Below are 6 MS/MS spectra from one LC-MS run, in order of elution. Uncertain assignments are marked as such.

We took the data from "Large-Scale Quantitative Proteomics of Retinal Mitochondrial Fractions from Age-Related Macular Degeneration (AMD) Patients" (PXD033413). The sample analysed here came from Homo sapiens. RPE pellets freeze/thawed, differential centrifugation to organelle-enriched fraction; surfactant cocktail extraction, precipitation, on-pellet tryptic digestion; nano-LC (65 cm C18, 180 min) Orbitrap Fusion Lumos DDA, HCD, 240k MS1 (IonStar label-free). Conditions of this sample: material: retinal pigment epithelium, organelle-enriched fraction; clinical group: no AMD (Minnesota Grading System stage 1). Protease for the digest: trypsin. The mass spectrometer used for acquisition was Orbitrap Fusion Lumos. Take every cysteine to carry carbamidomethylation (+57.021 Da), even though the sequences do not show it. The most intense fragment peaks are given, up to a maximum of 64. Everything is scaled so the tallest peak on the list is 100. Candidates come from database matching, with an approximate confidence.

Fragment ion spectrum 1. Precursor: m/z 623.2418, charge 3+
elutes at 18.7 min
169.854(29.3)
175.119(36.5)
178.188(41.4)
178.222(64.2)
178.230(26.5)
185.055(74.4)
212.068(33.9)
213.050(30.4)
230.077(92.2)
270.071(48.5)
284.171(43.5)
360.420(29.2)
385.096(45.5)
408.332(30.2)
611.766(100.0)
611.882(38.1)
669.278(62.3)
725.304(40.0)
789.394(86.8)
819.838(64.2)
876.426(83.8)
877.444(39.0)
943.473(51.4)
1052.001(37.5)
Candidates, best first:
#1 DNGDEDGCESGPHDVHK [strong, 90%]
Modifications: only the fixed ones | Theoretical neutral mass: 1866.7075 Da | Error: -2.1 ppm | Measured neutral mass: 1866.704 Da
Fragment ions:
mz,ion
212.07,b(2)-H2O
213.05,b(2)-NH3
230.08,b(2)
270.07,b(3)-NH3
284.17,y(2)
385.10,b(4)-NH3
611.77,y(11)(2+)
669.28,y(12)(2+)
789.39,y(7)
876.43,y(8)

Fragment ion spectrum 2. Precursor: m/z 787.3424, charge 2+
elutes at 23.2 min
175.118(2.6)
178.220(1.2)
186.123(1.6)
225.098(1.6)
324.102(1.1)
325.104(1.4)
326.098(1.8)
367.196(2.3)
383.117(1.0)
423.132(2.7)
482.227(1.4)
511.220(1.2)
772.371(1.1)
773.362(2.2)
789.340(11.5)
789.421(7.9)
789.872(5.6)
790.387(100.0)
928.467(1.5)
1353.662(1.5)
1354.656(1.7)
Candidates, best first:
#1 SLGSAMKDCPYCGK [weak, 50%]
Measured neutral mass: 1572.670 Da
Fragment ions:
mz,ion
186.12,y(2)-H2O
324.10,int. YC
772.37,b(8)-H2O
773.36,b(8)-NH3
790.39,b(8)

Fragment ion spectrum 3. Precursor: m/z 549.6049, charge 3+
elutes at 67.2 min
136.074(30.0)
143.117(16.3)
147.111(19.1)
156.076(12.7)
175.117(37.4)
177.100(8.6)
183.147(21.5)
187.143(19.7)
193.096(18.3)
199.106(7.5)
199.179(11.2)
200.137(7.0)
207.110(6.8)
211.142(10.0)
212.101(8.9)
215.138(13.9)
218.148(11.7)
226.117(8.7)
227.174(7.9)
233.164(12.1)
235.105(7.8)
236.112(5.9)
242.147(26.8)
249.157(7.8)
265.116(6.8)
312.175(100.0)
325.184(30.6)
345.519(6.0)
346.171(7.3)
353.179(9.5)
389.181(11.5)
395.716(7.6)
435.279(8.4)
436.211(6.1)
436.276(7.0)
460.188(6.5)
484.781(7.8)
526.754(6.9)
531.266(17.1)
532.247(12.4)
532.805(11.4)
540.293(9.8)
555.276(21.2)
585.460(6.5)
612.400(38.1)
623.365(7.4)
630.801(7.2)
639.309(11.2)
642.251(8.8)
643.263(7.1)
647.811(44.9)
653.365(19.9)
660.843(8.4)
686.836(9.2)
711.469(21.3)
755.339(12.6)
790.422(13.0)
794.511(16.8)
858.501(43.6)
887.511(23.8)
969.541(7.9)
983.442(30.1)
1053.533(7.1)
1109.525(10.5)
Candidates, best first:
#1 [Gln->pyro-Glu]-QAAVGQGDFHLLDHR [very strong, 99%]
Modifications: cyclisation to pyroglutamate on the N-terminus | Theoretical neutral mass: 1645.7961 Da | Error: -2.0 ppm | Measured neutral mass: 1645.793 Da
Fragment ions:
mz,ion
175.12,y(1)
226.12,a(3)
242.15,int. AAV
312.18,y(2)
325.18,a(4)
353.18,b(4)
395.72,y(6)(2+)
555.28,y(9)(2+)
639.31,y(11)-NH3(2+)
647.81,y(11)(2+)
653.37,y(5)
790.42,y(6)
1109.53,y(9)

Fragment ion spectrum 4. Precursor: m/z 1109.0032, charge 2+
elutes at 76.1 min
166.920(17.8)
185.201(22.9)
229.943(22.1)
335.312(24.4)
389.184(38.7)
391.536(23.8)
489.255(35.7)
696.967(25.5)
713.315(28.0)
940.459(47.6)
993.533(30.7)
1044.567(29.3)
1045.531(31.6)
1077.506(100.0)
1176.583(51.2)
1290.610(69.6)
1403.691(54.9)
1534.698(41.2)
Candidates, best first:
#1 YFDQEMLNVHNLNYSSSR [strong, 90%]
Modifications: none | Theoretical neutral mass: 2215.9957 Da | Error: -1.7 ppm | Measured neutral mass: 2215.992 Da
Fragment ions:
mz,ion
713.32,y(6)
940.46,y(8)
1077.51,y(9)
1176.58,y(10)
1290.61,y(11)
1403.69,y(12)

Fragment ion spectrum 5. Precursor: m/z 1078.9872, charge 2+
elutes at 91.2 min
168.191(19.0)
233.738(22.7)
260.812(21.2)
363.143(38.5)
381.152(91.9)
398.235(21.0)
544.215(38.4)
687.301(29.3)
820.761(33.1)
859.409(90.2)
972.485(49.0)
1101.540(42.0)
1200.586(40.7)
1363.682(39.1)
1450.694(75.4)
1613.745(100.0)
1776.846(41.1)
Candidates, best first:
#1 DQHYYSYVELPLACEGGR [strong, 90%]
Modifications: only the fixed ones | Theoretical neutral mass: 2155.9633 Da | Error: -1.6 ppm | Measured neutral mass: 2155.960 Da
Fragment ions:
mz,ion
363.14,b(3)-H2O
381.15,b(3)
544.22,b(4)
859.41,y(8)
972.49,y(9)
1101.54,y(10)
1200.59,y(11)
1363.68,y(12)
1450.69,y(13)
1613.75,y(14)
1776.85,y(15)

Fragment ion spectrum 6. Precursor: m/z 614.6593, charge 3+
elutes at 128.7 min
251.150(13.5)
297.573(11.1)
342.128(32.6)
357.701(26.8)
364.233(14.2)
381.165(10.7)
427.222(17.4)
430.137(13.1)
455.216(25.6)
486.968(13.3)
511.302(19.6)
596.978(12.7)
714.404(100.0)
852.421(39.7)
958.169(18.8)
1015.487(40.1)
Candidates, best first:
#1 LHLFPDEYIPEDILK [strong, 90%]
Modifications: none | Theoretical neutral mass: 1840.9611 Da | Error: -2.7 ppm | Measured neutral mass: 1840.956 Da
Fragment ions:
mz,ion
251.15,b(2)
342.13,int. PDE
357.70,y(6)(2+)
364.23,b(3)
455.22,int. IPED
511.30,b(4)
714.40,y(6)
852.42,b(7)
1015.49,b(8)